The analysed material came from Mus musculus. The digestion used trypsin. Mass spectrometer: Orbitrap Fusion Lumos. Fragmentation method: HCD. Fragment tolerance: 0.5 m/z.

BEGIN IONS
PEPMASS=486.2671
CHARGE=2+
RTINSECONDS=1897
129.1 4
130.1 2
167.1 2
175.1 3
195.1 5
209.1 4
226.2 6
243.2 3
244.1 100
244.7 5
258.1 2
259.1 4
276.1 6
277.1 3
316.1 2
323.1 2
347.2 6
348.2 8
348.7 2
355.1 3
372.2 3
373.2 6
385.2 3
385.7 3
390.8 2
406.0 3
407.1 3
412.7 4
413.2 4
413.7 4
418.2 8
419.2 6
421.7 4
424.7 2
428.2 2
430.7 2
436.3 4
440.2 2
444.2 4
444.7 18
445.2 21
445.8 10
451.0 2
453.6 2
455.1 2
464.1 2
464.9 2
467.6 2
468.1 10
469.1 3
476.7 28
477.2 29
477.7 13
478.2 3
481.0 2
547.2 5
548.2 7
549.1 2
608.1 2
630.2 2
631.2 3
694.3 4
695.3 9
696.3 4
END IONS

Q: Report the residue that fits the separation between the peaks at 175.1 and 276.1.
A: The difference is 101.0, which corresponds to threonine (T), residue mass 101.0.

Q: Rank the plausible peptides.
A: EEIRPATR
Match confidence: firm, 99%

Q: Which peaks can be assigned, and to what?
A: 477.2 -> precursor-H2O++, 695.3 -> y6-H2O, 348.2 -> y6-H2O++, 347.2 -> y3, 276.1 -> y2, 444.2 -> y4, 175.1 -> y1, 372.2 -> b3

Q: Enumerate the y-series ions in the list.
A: y1, y2, y3 and y4.

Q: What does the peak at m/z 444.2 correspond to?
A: The peak at m/z 444.2 is y4: the last 4 residues (PATR), charge 1+.

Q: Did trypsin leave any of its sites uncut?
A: There are none.